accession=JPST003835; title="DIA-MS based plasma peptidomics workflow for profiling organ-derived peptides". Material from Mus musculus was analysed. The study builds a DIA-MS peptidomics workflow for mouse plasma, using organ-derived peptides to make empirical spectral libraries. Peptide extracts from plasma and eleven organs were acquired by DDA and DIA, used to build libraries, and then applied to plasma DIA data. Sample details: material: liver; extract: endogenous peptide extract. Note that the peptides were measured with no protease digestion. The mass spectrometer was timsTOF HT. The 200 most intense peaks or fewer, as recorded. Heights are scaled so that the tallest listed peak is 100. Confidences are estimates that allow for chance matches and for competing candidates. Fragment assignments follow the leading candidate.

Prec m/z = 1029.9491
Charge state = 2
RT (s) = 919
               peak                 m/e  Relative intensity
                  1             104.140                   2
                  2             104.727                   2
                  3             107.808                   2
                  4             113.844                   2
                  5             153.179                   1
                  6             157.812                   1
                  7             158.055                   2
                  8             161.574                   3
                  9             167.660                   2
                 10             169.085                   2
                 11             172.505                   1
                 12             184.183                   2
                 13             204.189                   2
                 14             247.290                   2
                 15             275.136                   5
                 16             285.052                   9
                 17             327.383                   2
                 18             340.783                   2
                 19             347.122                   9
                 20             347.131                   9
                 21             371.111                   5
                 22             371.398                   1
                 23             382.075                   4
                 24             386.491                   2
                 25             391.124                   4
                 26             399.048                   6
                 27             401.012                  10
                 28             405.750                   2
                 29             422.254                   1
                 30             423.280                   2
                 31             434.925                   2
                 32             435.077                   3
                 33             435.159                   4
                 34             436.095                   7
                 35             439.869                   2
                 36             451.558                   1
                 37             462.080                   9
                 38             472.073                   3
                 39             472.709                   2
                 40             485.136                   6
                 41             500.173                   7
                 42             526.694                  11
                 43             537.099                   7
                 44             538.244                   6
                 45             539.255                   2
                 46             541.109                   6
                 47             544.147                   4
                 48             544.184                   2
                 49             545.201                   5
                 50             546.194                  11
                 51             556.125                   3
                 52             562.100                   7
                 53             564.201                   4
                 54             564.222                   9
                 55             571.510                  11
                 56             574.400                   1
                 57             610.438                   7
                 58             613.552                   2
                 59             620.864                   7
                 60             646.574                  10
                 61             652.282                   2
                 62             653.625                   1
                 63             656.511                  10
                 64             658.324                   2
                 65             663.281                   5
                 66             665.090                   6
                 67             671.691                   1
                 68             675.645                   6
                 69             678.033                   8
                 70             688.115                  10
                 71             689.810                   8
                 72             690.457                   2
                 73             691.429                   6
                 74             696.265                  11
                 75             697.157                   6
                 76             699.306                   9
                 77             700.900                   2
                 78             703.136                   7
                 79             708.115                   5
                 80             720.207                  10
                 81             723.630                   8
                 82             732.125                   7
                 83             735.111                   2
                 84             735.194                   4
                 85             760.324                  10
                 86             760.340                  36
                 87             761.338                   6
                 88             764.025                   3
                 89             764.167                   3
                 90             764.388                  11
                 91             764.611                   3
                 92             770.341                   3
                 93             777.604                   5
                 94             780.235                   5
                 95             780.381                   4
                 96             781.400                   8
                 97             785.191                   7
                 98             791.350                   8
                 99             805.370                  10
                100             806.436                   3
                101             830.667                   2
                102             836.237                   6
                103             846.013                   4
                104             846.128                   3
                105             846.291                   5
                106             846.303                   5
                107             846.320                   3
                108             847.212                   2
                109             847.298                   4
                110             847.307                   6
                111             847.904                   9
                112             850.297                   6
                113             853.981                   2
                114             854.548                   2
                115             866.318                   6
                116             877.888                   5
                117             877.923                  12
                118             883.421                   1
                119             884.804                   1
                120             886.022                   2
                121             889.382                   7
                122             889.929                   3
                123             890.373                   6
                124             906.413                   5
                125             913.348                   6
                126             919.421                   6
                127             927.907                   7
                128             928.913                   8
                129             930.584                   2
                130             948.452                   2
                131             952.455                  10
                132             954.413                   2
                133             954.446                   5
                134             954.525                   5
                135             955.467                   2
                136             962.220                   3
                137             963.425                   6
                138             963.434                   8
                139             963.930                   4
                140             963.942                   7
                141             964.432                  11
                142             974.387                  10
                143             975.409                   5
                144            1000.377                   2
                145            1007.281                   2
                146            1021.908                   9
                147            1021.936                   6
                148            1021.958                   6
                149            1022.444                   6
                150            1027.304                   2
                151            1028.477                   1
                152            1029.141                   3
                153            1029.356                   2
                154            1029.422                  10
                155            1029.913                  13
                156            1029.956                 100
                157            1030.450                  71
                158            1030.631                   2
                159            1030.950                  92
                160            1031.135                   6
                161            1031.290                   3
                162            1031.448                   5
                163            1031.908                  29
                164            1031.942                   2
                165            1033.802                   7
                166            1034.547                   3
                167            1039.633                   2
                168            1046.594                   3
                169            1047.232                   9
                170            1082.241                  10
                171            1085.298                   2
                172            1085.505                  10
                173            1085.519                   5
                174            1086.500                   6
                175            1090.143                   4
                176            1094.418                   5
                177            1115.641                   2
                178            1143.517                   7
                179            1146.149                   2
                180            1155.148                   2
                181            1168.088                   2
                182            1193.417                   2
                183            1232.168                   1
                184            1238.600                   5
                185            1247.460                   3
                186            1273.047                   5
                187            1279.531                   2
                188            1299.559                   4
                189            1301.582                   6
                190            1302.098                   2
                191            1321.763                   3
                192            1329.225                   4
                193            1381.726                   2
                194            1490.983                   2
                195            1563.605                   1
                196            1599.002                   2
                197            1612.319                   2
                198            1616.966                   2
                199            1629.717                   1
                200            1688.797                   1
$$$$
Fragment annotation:
- y5-18, 546.194
- y5, 564.222
- y6, 663.281
- b12-18^2, 689.810
- y7, 760.340
- y7 13C, 761.338
- b7, 846.303
- y8, 889.382
- b16^2, 927.907
- b17-18^2, 954.413
- b17^2, 963.425
- b17^2 13C, 963.930
- b8, 974.387
- parent^2, 1029.956
- parent^2 13C, 1030.450
- parent^2 13C2, 1030.950
- parent^2 13C3, 1031.448
- y10, 1085.505
- y10 13C, 1086.500
- b11, 1299.559
Best match: EEEEEEAKPVEPVEETAD 0.90
Mods: none
Formula: C85H131N19O40
Monoisotopic mass: 2057.8801 Da
Error: +1.7 ppm
Backbone bonds with an ion: 8 of 17
Order not fixed by the main ion series: E1-A7, P9-V10, E14-T16